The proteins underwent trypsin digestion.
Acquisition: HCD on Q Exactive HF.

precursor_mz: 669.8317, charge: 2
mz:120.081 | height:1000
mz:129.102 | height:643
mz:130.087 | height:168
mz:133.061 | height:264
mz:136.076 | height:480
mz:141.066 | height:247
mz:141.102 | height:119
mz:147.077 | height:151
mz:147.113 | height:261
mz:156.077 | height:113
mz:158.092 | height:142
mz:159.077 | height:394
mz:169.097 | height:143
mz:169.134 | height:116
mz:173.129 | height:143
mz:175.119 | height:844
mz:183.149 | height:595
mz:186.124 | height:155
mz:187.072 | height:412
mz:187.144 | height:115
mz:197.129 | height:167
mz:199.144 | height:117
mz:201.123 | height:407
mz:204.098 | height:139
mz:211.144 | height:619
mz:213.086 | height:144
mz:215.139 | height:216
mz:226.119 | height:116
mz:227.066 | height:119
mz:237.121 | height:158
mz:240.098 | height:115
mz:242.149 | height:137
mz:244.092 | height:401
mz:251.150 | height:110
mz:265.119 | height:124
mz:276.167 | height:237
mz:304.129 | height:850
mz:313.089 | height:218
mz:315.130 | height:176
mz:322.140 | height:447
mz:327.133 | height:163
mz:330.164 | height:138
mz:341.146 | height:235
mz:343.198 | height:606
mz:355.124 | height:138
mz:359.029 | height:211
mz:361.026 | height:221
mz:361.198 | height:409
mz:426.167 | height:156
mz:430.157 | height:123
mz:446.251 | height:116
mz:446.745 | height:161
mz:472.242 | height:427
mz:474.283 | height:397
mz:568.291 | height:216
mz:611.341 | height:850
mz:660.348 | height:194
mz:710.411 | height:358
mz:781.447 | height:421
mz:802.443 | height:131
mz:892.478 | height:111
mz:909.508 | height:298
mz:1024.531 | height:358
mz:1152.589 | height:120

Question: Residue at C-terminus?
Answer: R = arginine.

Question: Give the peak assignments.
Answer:
158.092	y1-NH3
159.077	a2
175.119	y1
187.072	b2
315.130	b3
361.198	y2
430.157	b4
446.745	y7-NH3²⁺
474.283	y3
568.291	y9-NH3²⁺
611.341	y4
710.411	y5
781.447	y6
892.478	y7-NH3
909.508	y7
1024.531	y8
1152.589	y9

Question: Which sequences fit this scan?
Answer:
* GEQDQAVHLWR (confident)